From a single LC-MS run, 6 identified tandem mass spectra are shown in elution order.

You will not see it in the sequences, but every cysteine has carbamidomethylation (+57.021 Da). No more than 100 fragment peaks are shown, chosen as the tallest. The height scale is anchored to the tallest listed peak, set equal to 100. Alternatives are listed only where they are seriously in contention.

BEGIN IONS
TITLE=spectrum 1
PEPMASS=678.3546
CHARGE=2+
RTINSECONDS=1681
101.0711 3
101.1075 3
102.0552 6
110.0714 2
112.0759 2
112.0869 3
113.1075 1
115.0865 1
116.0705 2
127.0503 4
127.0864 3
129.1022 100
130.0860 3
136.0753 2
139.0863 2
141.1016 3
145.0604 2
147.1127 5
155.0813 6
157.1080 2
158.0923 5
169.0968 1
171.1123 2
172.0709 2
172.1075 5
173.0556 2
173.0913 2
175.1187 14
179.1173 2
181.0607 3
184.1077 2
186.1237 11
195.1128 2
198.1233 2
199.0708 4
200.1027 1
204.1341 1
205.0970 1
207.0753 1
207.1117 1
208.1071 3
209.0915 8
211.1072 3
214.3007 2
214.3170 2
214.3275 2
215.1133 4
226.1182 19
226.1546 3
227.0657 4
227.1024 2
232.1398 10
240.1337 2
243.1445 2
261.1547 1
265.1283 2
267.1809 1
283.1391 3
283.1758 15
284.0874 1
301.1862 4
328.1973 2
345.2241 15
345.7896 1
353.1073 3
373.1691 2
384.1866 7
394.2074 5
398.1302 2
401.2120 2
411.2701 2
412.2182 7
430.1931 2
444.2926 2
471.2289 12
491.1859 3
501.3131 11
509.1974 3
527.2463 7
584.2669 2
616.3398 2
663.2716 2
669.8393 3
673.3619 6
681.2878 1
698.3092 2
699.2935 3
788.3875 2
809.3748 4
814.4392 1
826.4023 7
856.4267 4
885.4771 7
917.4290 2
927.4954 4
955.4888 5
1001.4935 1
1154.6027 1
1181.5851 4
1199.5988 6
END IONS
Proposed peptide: RAQDASLNVPER
Reliability: 90%
Theoretical neutral mass: 1354.6953 Da | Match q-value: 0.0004
Annotation: 101.07: imm(Q), 102.06: imm(E), 112.09: imm(R-NH3), 157.11: y1-H2O, 158.09: y1-NH3, 175.12: y1, 384.19: y3-NH3, 401.21: y3, 471.23: b4, 669.84: precursor-NH3 2+, 814.44: y7, 856.43: b8, 885.48: y8, 927.50: a9, 955.49: b9, 1181.59: b11, 1199.60: y11

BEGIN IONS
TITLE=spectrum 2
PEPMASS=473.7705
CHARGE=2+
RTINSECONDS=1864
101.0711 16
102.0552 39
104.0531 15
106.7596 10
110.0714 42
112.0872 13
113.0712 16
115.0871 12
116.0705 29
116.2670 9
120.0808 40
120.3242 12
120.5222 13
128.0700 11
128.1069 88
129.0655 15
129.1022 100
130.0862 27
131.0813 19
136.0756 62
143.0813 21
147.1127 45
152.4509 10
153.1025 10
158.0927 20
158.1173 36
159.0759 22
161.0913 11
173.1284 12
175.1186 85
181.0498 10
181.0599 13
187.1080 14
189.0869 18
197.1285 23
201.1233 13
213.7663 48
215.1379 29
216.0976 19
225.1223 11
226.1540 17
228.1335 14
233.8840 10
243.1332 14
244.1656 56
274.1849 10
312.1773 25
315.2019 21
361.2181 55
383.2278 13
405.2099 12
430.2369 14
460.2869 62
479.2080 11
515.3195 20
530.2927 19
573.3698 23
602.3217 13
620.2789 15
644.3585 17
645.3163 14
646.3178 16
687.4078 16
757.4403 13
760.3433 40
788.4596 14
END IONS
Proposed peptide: ASTNLVSVR
Reliability: 99%
Theoretical neutral mass: 945.5243 Da | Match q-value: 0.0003
Annotation: 112.09: imm(R-NH3), 131.08: a2, 158.09: y1-NH3, 159.08: b2, 175.12: y1, 274.18: y2, 361.22: y3, 460.29: y4, 573.37: y5, 687.41: y6, 788.46: y7

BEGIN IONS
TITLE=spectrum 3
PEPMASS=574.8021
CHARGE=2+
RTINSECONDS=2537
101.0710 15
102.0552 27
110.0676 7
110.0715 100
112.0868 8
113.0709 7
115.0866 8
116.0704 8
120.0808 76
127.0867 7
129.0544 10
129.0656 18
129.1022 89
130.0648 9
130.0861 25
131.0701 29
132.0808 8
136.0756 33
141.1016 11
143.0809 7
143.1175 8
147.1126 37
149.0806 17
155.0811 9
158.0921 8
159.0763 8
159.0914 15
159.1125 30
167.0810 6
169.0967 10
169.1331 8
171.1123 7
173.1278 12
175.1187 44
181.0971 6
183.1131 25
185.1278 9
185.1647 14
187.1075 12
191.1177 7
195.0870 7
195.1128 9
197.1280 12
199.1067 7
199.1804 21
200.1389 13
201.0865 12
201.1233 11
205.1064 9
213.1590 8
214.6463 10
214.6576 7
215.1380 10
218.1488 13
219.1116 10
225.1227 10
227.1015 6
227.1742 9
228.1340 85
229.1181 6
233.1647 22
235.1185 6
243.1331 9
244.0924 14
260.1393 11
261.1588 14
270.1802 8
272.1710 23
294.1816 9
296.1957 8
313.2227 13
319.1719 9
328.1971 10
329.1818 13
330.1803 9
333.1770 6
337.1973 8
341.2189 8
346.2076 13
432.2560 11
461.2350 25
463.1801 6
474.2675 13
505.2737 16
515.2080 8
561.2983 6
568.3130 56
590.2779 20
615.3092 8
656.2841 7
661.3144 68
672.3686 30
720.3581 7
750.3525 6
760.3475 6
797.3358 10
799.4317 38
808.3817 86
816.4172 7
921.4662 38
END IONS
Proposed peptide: AGVLFAEDQAK
Reliability: 99%
Theoretical neutral mass: 1147.5873 Da | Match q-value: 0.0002
Annotation: 101.07: a2, 102.06: imm(E), 120.08: imm(F), 129.07: b2, 129.10: y1-H2O, 130.09: y1-NH3, 147.11: y1, 200.14: a3, 201.12: y2-NH3, 218.15: y2, 228.13: b3, 270.18: internal GVL, 313.22: a4, 328.20: y3-H2O, 329.18: y3-NH3, 341.22: b4, 346.21: y3, 461.24: y4, 463.18: internal FAED, 590.28: y5, 661.31: y6, 808.38: y7, 921.47: y8

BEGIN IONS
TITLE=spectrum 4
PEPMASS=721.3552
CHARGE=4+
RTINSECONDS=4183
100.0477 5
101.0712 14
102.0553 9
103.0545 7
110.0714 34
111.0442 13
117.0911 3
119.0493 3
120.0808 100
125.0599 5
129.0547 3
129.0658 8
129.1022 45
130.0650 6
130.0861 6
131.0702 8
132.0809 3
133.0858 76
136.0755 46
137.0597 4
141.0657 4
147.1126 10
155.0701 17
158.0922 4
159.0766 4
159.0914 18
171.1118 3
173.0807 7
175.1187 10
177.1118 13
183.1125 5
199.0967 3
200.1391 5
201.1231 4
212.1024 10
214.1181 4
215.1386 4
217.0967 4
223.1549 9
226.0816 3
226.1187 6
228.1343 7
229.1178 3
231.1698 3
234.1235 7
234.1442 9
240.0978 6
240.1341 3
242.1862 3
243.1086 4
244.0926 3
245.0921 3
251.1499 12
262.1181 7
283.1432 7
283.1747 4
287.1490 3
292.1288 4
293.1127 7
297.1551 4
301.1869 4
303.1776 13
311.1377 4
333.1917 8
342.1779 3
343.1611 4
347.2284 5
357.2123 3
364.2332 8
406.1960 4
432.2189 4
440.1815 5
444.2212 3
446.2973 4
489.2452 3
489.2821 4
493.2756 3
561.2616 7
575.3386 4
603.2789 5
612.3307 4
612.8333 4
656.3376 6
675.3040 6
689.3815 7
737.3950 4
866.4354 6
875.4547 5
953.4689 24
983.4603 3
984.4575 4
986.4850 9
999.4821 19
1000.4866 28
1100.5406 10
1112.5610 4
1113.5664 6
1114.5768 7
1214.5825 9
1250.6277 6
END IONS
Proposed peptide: LKDMDLSQYVIRGDDEEWNEVLSK
Reliability: 90%
Theoretical neutral mass: 2881.3804 Da | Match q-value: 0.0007
Annotation: 101.07: imm(Q), 102.06: imm(E), 129.10: y1-H2O, 130.09: y1-NH3, 136.08: imm(Y), 147.11: y1, 159.09: imm(W), 215.14: y4-NH3 2+, 234.14: y2, 242.19: b2, 347.23: y3, 357.21: b3, 446.30: y4, 575.34: y5, 603.28: b5, 689.38: y6, 875.45: y7, 986.49: y8-H2O

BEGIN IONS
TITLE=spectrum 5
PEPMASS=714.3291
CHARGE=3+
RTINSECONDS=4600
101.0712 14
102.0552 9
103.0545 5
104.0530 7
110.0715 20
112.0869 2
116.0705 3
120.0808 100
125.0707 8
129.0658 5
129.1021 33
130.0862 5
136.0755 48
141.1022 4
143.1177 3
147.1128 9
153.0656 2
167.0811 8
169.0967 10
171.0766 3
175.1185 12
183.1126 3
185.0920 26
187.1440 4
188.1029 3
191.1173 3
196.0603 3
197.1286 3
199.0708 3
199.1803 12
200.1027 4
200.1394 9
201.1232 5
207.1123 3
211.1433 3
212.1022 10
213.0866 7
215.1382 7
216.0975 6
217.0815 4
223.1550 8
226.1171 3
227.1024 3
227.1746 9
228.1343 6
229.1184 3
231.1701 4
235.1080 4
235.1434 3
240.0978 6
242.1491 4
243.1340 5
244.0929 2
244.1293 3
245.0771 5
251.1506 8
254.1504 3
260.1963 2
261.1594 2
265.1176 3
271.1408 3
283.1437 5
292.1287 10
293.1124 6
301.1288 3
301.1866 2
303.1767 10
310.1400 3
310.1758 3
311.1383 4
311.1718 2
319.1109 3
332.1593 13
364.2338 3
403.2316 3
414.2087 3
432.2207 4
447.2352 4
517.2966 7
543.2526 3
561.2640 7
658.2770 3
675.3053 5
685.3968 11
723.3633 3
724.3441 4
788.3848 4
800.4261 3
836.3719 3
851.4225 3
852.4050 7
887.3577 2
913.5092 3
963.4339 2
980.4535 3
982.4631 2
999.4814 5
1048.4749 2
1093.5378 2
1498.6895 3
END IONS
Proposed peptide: DPPAYVEEFLQQYNHYK
Reliability: 90%
Theoretical neutral mass: 2139.9902 Da | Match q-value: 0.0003
Annotation: 101.07: imm(Q), 102.06: imm(E), 110.07: imm(H), 120.08: imm(F), 129.10: y1-H2O, 130.09: y1-NH3, 136.08: imm(Y), 147.11: y1, 185.09: a2, 213.09: b2, 292.13: b3-H2O, 310.14: b3, 310.18: y2, 332.16: internal PAY, 447.24: y3, 724.34: y5, 852.41: y6, 963.43: y7-NH3, 980.45: y7, 1048.47: b9, 1093.54: y8, 1498.69: y11

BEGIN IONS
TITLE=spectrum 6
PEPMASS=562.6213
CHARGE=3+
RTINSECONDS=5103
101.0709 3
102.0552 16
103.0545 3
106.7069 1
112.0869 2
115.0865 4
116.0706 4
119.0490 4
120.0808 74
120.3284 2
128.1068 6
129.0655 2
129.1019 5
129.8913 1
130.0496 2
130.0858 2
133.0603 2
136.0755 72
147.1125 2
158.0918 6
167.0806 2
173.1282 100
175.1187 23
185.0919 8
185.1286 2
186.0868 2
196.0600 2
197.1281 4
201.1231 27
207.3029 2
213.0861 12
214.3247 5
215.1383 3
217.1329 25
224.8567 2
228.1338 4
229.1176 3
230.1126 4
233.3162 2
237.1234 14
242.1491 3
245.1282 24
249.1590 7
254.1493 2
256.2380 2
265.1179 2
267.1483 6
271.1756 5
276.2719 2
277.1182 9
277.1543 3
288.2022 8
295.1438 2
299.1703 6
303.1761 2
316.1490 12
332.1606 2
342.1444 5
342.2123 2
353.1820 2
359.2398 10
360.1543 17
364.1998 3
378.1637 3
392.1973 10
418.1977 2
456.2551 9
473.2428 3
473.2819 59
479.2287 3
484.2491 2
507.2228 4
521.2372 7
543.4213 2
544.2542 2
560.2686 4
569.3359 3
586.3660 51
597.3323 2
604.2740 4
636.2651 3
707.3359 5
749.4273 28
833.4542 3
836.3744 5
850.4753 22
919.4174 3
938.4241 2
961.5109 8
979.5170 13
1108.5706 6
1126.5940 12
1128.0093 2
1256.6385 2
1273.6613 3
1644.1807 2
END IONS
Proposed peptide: SLDPFFETYINALR
Reliability: 99%
Theoretical neutral mass: 1684.8461 Da | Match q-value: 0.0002
Annotation: 102.06: imm(E), 112.09: imm(R-NH3), 120.08: imm(F), 136.08: imm(Y), 158.09: y1-NH3, 173.13: a2, 175.12: y1, 185.09: internal DP-CO, 185.13: internal AL, 186.09: internal NA, 201.12: b2, 213.09: internal DP, 217.13: internal PF-CO, 228.13: internal IN, 229.12: internal LD, 237.12: internal TY-CO, 245.13: internal PF, 249.16: internal YI-CO, 265.12: internal TY, 267.15: internal FF-CO, 271.18: y2-NH3, 277.12: internal FE, 277.15: internal YI, 288.20: y2, 295.14: internal FF, 299.17: internal INA, 316.15: b3, 342.21: y3-NH3, 359.24: y3, 360.15: internal DPF, 378.16: internal FET, 392.20: internal PFF, 456.26: y4-NH3, 473.28: y4, 507.22: internal DPFF, 521.24: internal PFFE, 560.27: b5, 569.34: y5-NH3, 586.37: y5, 707.34: b6, 749.43: y6, 833.45: y7-NH3, 836.37: b7, 850.48: y7, 919.42: b8-H2O, 961.51: y8-H2O, 979.52: y8, 1108.57: y9-H2O, 1126.59: y9, 1256.64: y10-NH3, 1273.66: y10

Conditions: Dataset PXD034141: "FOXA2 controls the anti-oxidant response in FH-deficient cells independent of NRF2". The analysed material came from Mus musculus. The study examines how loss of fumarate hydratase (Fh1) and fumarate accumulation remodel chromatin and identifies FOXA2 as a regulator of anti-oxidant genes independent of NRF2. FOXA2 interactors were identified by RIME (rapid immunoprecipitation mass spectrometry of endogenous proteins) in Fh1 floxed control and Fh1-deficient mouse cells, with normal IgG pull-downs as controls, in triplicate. Sample details: strain: Fh1-/- clone 1 cell line; material: cells; genotype: Fh1 knockout; time: 48 hours culture; extract: RIME immunoprecipitation, on-bead tryptic digest. Protease used: trypsin. Instrument: Q Exactive HF; fragmentation: HCD.